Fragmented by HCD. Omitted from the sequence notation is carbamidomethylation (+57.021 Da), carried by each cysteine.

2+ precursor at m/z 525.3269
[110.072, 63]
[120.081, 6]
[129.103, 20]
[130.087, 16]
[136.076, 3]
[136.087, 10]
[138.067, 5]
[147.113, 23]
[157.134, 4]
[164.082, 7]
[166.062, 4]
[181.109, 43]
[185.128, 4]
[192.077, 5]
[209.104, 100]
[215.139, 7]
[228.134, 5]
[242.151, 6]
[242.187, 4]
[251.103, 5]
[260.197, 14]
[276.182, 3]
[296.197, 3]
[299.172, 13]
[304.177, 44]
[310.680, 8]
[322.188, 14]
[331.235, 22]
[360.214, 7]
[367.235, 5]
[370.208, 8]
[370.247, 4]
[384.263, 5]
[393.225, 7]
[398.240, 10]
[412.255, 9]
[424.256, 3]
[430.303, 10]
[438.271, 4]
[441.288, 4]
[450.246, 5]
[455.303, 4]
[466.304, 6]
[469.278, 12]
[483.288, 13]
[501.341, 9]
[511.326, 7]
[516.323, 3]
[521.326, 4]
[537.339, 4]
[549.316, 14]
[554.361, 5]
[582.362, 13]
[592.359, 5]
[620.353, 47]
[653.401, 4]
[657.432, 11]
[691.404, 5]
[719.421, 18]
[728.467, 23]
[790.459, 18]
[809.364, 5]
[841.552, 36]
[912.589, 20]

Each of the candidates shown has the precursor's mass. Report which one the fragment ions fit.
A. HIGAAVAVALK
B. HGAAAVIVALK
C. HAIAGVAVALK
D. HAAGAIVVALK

It is C, HAIAGVAVALK. Matched b and y ions by option: 13 for A, 10 for B, 19 for C and 12 for D.

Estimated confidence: 99%
Assignments: y_1+ (147.11) | y_2+ (260.20) | y_3+ (331.24) | y_4+ (430.30) | y_5+ (501.34) | y_7+ (657.43) | y_8+ (728.47) | y_9+ (841.55) | y_10+ (912.59) | b_2+ (209.10) | b_3+ (322.19) | b_4+ (393.23) | b_5+ (450.25) | b_6+ (549.32) | b_7+ (620.35) | b_7++ (310.68) | b_8+ (719.42) | b_8++ (360.21) | b_9+ (790.46) | y_1-H2O+ (129.10) | y_1-NH3+ (130.09) | y_2-H2O+ (242.19) | b_3-H2O+ (304.18) | a_2+ (181.11) | a_7+ (592.36) | p-H2O++ (516.32) | int. AI-CO (157.13) | int. AI (185.13) | int. AGV (228.13) | int. IAG (242.15) | int. AGVA (299.17) | imm H (110.07)